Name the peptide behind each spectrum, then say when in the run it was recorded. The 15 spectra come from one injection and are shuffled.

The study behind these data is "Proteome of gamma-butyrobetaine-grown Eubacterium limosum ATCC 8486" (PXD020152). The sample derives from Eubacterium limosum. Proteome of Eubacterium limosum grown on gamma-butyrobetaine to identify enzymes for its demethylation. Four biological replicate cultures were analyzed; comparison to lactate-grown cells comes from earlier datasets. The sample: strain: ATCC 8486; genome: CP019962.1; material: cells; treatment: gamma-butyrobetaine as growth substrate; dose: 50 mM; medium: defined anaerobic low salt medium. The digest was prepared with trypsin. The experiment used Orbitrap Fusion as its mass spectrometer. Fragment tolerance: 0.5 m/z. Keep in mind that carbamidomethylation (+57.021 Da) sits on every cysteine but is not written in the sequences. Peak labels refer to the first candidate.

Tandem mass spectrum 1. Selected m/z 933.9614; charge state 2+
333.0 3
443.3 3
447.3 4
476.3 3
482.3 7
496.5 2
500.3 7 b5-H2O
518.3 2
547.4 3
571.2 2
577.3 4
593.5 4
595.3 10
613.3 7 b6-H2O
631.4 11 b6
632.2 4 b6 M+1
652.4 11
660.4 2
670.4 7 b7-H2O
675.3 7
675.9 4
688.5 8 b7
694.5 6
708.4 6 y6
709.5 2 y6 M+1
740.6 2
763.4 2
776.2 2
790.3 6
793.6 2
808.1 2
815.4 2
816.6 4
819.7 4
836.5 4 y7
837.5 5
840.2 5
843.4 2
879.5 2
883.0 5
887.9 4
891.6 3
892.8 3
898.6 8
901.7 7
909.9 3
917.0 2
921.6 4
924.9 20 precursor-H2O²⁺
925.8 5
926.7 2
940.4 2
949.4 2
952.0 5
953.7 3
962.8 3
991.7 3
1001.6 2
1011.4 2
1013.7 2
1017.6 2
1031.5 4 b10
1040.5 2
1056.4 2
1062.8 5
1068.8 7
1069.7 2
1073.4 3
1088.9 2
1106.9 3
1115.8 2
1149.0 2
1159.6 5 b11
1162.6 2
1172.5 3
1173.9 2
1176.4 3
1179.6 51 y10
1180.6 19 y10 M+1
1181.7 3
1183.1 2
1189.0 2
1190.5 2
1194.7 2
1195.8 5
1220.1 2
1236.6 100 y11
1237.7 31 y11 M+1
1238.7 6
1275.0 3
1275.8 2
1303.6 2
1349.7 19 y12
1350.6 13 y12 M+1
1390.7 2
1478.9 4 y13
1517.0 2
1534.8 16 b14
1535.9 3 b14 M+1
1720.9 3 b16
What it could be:
* STVTEIGPM(ox)VQDFIGEK, near certain
RT (min): 32.2

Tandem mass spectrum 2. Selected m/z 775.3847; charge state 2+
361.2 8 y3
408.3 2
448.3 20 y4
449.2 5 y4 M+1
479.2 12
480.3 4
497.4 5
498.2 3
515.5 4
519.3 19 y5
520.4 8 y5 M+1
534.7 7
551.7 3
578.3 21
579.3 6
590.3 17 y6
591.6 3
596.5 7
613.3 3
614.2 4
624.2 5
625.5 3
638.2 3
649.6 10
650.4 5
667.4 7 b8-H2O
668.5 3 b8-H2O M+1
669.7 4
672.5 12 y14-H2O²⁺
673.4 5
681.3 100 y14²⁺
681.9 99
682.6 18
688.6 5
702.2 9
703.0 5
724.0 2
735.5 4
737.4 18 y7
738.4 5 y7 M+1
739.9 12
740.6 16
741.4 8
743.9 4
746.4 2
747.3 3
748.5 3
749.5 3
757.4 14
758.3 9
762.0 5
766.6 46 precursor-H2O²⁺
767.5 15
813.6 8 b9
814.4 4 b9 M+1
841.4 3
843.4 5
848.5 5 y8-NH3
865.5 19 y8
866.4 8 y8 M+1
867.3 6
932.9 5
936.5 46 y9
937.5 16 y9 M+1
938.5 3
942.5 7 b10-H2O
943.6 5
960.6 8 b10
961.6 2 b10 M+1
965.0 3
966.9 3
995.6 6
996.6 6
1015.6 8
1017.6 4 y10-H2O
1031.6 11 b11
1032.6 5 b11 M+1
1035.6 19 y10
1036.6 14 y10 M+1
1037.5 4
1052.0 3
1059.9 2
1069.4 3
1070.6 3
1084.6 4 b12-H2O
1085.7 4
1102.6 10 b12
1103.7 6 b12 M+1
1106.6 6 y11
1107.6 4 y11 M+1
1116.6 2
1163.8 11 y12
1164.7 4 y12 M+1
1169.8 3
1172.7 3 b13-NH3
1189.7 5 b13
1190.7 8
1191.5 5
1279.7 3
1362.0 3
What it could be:
* STPTGAVAQFAASGER, near certain
RT (min): 26.8

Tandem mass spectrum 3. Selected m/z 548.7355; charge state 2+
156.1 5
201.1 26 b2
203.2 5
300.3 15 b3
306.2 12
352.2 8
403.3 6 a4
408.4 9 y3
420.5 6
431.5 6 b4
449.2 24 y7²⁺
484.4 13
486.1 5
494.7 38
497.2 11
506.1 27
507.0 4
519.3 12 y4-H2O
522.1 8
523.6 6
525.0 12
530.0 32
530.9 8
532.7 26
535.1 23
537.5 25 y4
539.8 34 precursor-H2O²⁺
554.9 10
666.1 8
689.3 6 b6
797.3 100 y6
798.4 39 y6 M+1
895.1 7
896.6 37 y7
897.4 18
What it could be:
* AEVMEECTK, near certain
RT (min): 19.8

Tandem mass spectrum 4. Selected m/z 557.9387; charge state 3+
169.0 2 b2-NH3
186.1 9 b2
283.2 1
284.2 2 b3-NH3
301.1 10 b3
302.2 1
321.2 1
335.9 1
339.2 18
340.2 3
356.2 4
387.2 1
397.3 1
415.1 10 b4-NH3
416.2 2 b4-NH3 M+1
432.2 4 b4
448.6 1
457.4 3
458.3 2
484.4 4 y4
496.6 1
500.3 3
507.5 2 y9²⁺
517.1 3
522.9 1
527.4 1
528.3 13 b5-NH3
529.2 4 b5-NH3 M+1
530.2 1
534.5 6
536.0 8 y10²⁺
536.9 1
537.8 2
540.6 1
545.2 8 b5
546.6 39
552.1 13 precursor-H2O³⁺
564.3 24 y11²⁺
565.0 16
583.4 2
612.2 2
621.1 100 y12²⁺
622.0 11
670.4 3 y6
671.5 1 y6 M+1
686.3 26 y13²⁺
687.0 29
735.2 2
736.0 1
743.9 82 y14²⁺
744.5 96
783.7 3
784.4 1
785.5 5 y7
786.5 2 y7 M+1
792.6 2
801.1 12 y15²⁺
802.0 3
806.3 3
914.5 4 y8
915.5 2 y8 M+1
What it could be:
* ANDMLGGVEDSVSHLK, near certain
RT (min): 29.6

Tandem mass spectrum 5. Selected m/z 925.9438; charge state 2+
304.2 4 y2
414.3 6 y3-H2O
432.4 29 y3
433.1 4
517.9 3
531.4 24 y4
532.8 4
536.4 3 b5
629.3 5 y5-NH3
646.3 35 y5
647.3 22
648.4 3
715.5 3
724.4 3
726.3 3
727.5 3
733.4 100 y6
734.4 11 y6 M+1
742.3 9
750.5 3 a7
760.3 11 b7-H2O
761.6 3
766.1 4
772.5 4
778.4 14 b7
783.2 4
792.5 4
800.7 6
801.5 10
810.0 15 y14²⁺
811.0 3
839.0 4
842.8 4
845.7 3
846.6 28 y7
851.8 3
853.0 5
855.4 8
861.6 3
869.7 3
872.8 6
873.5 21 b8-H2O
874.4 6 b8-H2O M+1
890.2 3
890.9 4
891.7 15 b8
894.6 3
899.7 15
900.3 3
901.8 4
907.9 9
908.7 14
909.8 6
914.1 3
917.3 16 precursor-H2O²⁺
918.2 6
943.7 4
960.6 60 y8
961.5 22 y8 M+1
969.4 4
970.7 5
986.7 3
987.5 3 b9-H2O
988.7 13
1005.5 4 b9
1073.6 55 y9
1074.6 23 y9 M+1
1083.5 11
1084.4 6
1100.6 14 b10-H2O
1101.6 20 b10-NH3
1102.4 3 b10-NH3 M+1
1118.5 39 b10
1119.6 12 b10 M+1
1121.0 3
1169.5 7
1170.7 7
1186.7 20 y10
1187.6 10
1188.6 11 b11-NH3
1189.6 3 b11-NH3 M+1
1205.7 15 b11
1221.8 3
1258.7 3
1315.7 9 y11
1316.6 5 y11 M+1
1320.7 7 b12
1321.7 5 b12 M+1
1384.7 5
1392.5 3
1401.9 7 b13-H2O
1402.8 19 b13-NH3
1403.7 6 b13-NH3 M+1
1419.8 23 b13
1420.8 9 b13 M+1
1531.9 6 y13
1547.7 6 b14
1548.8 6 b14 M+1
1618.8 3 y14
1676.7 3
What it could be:
* TMSTDEILNLSDVQER, near certain
RT (min): 31.6

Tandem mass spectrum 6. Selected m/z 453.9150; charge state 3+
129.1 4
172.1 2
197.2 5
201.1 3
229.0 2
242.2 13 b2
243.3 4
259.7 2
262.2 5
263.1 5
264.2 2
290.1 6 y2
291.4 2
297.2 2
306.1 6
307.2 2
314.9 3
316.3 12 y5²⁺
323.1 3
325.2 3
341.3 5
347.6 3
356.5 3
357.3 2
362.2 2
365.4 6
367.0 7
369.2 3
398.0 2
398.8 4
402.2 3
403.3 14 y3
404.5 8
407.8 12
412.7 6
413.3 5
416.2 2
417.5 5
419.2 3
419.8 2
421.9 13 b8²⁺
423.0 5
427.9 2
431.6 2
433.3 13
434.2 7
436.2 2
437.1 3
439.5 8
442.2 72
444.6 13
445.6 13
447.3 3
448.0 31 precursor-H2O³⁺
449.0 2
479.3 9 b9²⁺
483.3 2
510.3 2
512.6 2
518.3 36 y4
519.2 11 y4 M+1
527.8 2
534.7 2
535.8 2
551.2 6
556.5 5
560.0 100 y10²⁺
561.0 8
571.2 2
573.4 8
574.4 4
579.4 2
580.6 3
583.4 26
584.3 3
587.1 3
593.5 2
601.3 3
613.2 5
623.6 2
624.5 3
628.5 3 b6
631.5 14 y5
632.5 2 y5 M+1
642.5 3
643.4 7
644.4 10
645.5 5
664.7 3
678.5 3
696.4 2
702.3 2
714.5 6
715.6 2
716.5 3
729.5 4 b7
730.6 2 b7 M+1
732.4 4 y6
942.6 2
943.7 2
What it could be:
* IKPGMTTLDLDR, near certain
RT (min): 26.0

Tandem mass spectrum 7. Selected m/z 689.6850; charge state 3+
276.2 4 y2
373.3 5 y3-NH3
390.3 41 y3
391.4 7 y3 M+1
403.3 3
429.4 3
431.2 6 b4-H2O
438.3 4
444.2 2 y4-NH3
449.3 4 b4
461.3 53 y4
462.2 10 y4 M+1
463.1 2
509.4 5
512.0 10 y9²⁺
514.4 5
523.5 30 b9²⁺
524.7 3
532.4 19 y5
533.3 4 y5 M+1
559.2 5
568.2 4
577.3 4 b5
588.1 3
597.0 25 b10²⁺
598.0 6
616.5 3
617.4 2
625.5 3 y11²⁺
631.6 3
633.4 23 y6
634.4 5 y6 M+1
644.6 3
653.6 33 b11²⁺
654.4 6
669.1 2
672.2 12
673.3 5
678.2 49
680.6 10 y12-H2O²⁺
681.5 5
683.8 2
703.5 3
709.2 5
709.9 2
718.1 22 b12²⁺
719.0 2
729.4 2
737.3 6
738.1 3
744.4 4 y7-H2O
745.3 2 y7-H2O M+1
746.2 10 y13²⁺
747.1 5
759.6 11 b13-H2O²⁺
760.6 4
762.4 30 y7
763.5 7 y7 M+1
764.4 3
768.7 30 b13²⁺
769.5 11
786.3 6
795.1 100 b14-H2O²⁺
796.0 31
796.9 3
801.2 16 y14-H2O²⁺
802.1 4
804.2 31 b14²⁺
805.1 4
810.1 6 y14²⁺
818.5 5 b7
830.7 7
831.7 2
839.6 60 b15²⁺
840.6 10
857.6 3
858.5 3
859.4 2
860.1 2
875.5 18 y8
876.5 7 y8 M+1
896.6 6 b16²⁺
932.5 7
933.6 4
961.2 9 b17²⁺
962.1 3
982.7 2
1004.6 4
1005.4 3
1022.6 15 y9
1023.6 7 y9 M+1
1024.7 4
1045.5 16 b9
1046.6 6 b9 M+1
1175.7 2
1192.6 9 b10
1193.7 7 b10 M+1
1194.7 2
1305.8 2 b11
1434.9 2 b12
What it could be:
* EGYVQIQNIFLETAANEK, near certain
RT (min): 35.7

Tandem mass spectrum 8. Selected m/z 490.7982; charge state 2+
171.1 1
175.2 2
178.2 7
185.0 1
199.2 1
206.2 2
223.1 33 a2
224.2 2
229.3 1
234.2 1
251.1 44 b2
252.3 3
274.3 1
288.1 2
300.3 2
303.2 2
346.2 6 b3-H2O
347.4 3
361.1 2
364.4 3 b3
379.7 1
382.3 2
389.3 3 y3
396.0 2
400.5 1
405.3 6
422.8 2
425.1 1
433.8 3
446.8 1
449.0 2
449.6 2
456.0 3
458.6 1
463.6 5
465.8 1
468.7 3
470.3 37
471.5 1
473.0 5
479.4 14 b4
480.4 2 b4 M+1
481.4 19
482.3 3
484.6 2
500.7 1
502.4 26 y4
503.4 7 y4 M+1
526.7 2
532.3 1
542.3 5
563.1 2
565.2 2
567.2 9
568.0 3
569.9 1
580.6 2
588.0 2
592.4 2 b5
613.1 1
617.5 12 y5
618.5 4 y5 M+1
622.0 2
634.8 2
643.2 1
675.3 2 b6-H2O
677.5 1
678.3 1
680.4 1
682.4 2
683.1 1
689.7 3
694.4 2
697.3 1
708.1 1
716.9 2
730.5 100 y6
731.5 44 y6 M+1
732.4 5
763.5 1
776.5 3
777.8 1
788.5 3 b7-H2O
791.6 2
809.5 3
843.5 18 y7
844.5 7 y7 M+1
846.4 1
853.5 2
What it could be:
* HILDITLR, near certain
RT (min): 27.8

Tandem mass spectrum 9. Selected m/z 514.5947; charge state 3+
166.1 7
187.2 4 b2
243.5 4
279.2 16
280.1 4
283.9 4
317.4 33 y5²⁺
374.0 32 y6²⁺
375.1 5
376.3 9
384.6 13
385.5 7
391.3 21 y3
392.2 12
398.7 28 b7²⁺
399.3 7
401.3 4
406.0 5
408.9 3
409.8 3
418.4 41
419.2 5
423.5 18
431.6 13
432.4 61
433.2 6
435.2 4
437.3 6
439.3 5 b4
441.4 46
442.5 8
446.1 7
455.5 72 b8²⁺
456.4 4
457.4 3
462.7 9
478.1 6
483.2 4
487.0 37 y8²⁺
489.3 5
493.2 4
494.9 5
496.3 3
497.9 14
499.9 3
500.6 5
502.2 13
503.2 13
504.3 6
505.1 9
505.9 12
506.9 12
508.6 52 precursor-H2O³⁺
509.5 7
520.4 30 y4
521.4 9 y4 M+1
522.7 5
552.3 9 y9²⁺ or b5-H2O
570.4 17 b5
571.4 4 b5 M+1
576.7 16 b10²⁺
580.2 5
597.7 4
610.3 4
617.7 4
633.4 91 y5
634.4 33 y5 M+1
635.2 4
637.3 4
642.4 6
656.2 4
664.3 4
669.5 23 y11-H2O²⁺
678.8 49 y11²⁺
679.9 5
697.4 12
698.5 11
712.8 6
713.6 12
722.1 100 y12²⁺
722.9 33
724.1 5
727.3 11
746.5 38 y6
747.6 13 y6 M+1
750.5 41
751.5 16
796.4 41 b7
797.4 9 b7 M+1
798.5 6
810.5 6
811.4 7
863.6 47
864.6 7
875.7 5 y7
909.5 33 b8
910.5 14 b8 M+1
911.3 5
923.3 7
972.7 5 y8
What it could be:
* VSDHMPEIIEMIK, near certain
RT (min): 31.9

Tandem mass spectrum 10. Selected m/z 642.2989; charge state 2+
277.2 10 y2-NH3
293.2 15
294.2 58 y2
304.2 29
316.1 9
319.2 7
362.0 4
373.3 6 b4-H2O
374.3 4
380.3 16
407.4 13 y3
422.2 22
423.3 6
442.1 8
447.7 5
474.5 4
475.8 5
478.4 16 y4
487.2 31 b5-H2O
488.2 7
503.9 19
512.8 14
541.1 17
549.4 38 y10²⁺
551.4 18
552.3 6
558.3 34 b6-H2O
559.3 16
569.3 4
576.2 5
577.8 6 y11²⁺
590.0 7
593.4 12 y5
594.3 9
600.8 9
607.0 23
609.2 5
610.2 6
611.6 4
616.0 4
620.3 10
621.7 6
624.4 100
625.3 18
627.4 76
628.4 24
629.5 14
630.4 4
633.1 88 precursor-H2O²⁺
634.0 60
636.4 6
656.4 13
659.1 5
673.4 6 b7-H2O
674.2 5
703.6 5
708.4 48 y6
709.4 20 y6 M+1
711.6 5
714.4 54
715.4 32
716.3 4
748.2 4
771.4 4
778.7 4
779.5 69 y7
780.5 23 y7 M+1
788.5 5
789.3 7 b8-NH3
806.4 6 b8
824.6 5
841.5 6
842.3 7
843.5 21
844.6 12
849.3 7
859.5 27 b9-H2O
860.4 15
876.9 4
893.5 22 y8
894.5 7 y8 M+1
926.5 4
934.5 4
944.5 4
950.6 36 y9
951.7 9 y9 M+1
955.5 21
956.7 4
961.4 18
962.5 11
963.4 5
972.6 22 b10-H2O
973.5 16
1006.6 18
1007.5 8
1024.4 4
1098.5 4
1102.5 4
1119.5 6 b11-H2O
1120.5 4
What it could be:
* EGFGNADDAIFK, near certain
RT (min): 29.3

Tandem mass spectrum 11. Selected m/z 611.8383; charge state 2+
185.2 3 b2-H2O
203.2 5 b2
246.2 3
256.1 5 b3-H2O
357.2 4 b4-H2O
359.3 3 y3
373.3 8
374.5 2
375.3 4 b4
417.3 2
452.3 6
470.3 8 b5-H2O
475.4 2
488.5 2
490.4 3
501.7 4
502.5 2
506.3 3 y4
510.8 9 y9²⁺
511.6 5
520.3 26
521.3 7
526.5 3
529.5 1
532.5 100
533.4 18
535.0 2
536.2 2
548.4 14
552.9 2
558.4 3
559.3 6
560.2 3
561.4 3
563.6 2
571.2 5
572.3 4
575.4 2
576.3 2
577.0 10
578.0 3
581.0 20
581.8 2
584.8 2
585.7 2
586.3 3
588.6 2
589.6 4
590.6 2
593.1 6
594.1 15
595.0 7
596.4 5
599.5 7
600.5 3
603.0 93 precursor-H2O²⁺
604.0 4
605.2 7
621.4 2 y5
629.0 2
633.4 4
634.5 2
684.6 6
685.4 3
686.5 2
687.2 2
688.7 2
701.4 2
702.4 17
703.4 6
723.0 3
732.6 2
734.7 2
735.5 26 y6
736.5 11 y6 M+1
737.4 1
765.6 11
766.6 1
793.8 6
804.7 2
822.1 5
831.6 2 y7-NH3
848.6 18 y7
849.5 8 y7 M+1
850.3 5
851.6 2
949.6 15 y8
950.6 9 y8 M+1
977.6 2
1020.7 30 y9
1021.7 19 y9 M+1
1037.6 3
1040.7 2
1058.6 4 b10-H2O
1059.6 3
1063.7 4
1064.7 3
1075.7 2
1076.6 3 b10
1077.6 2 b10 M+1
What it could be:
* TTATINDFLVK, near certain
RT (min): 30.3

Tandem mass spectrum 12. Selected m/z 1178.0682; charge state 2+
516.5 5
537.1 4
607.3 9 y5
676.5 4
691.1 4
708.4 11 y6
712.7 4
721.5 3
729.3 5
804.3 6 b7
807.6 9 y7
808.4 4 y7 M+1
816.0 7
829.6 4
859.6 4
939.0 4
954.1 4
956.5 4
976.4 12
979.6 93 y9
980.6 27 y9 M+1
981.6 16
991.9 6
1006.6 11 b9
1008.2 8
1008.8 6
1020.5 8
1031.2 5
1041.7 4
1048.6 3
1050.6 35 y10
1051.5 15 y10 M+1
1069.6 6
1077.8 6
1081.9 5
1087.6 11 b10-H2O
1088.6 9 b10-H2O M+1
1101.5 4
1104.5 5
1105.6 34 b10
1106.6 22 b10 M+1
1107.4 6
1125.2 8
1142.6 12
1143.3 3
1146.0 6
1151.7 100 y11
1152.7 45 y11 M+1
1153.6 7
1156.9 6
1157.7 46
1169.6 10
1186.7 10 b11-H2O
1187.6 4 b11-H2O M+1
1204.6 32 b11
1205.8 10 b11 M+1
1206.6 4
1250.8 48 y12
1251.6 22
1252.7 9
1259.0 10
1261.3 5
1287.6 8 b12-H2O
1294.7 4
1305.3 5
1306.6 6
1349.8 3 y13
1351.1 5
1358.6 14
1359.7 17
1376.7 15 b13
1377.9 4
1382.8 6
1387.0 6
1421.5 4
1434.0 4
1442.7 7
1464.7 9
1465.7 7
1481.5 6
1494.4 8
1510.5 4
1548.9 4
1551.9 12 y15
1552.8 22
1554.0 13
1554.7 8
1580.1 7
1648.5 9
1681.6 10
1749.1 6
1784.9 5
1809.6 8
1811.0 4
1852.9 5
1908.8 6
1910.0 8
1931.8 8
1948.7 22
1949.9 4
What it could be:
* M(ox)GLEVEESDVVTAGDVTAEFLK, near certain
RT (min): 36.5

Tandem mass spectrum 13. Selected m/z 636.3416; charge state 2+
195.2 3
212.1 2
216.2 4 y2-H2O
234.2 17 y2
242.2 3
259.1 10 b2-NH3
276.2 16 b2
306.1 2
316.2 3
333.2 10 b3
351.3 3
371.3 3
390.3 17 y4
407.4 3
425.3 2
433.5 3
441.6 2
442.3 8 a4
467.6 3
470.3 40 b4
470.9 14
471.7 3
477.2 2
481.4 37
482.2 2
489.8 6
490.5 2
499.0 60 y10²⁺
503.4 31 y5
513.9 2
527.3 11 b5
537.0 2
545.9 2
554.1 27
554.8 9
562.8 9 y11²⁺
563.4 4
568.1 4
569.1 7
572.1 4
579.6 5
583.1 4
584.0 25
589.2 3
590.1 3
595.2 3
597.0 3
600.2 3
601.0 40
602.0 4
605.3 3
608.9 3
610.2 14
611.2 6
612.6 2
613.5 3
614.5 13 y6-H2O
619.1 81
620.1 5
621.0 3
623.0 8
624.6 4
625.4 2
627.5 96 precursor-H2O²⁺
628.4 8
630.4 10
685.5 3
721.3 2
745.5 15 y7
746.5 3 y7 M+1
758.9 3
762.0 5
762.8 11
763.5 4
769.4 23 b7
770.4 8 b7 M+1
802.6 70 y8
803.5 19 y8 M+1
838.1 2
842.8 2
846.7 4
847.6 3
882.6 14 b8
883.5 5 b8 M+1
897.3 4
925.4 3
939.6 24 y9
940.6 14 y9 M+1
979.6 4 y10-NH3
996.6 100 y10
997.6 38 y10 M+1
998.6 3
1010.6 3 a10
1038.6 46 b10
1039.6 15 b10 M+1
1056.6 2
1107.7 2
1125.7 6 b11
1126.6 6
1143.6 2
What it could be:
* FQGHGIELGVSK, near certain
RT (min): 24.5

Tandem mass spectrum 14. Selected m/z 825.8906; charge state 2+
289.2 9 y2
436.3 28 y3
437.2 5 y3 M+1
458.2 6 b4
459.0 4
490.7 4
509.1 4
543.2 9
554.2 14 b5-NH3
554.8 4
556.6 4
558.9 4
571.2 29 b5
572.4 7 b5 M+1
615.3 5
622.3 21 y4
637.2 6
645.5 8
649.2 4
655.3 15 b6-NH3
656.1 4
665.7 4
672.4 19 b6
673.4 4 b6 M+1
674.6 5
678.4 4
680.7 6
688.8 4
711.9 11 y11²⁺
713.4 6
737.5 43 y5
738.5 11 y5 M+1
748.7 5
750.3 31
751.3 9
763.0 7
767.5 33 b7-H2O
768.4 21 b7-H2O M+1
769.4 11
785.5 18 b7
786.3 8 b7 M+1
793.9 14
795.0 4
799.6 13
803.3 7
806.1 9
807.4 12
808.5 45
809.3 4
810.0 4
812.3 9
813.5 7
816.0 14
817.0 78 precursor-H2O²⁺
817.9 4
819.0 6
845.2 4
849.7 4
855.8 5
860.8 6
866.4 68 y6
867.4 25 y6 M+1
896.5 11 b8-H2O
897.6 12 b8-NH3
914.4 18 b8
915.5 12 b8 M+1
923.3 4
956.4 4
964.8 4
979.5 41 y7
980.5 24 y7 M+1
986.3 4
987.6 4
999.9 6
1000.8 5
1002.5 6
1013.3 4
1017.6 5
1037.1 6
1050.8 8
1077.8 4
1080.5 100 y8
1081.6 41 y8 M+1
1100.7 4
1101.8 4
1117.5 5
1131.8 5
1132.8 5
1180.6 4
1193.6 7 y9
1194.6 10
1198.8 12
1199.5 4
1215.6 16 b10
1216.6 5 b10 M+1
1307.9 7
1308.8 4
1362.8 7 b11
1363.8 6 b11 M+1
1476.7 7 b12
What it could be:
* DLDNLTIEDWFNR, near certain
RT (min): 37.8

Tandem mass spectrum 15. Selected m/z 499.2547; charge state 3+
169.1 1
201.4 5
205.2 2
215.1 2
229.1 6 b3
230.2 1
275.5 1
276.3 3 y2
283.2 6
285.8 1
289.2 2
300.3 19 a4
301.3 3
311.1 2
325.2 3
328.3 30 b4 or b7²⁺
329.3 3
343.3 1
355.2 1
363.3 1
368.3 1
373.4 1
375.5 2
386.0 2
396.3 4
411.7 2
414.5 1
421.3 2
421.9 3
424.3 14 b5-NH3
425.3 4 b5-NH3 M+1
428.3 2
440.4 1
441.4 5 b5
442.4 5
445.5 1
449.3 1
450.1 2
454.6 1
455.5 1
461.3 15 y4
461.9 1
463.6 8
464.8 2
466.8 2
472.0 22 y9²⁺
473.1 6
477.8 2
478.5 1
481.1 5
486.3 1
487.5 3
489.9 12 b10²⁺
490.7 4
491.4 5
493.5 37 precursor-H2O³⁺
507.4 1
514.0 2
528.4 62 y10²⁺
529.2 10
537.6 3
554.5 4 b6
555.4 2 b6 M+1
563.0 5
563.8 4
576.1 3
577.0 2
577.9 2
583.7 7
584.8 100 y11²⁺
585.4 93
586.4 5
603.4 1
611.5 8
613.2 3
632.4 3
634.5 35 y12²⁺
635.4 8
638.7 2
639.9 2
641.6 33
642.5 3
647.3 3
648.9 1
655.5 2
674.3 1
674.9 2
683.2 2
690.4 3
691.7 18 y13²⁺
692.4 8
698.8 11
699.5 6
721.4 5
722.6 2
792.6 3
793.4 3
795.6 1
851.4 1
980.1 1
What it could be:
* GGNVILTADHGNAEK, near certain
RT (min): 21.7